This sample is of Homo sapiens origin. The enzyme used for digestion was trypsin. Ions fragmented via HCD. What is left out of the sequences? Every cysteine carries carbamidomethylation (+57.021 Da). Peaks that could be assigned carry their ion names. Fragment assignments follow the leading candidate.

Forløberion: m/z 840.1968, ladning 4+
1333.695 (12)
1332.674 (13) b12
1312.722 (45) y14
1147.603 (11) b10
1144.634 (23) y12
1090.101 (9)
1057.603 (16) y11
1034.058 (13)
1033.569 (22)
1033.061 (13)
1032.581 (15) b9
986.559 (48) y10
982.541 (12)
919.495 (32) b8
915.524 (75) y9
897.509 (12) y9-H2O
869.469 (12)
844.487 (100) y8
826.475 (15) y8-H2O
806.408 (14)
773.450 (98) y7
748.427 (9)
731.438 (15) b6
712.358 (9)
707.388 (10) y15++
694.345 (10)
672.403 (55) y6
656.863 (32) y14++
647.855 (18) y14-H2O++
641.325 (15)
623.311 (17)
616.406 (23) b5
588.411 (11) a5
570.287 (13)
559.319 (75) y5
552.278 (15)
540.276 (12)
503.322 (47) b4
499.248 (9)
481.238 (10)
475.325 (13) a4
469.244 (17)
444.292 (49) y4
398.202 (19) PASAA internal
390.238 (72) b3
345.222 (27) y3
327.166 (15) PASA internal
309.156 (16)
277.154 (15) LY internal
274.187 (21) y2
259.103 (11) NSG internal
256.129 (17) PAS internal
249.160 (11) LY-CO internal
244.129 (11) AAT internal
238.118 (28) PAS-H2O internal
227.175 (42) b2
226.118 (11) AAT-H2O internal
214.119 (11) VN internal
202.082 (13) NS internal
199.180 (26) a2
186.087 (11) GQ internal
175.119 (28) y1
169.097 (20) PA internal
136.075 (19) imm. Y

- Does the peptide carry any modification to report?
  No, none.

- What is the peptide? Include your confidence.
  - LLYLLDGMLDGQVNSGIAATPASAAAATLDVAVR | 0.99

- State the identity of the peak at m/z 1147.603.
  mz=1147.603; ion=b10; description=the first 10 residues (LLYLLDGMLD), charge 1+

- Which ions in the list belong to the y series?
  y1, y2, y3, y4, y5, y6, y7, y8, y9, y10, y11, y12, y14 and y15.